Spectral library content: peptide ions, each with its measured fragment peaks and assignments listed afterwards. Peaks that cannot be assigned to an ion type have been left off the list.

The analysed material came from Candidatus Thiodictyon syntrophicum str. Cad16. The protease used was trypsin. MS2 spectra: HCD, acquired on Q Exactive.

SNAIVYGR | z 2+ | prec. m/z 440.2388
	136.08|14 "Y immonium"
	157.13|5 "int. AI-CO"
	158.09|7 "y1-NH3"
	175.12|22 "y1"
	185.06|7 "b2-NH3"
	185.13|4 "int. AI"
	202.08|59 "b2"
	215.11|5 "y2-NH3"
	232.14|7 "y2"
	256.09|5 "b3-NH3"
	273.12|52 "b3"
	378.18|8 "y3-NH3"
	395.20|28 "y3"
	494.27|100 "y4"
	607.36|42 "y5"
	678.39|48 "y6"
Certainty: very strong

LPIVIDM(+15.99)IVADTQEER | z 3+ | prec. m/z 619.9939
	175.12|13 "y1"
	183.15|9 "a2"
	211.14|9 "b2"
	263.07|9 "int. DM(+15.99)"
	304.16|17 "y2"
	310.21|9 "int. PIV"
	324.23|5 "b3"
	376.15|16 "int. IDM(+15.99)"
	395.30|5 "a4"
	423.30|20 "b4"
	475.22|5 "int. VIDM(+15.99)"
	489.24|5 "int. IDM(+15.99)I"
	538.32|5 "int. PIVID"
	561.26|12 "y4"
	651.41|27 "b6"
	662.31|49 "y5"
	685.36|11 "int. PIVIDM(+15.99)"
	770.45|5 "a7"
	777.34|41 "y6"
	798.44|50 "b7"
	830.36|18 "y7-H2O"
	847.53|4 "b8-CH4SO"
	848.37|100 "y7"
	883.53|3 "a8"
	911.53|29 "b8"
	947.44|28 "y8"
Certainty: very strong

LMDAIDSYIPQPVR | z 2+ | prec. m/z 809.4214
	157.13|2 "int. AI-CO"
	169.13|20 "int. PV-CO"
	175.12|8 "y1"
	185.13|2 "int. AI"
	187.07|3 "int. DA"
	197.13|2 "int. PV"
	217.14|20 "a2"
	226.12|2 "int. PQ"
	245.13|11 "b2"
	247.07|2 "int. MD"
	300.15|13 "int. DAI"
	318.11|14 "int. MDA"
	354.21|10 "y3-NH3"
	360.16|30 "b3"
	366.13|2 "int. DSY"
	371.24|20 "y3"
	403.20|9 "a4"
	415.18|3 "int. DAID"
	431.19|22 "b4"
	479.21|2 "int. IDSY"
	579.32|6 "y5-NH3"
	596.35|100 "y5"
	709.43|22 "y6"
	872.50|22 "y7"
	959.53|42 "y8"
	1056.55|3 "y9-H2O"
	1074.56|75 "y9"
	1187.64|17 "y10"
	1258.68|7 "y11"
	1373.70|23 "y12"
Certainty: very strong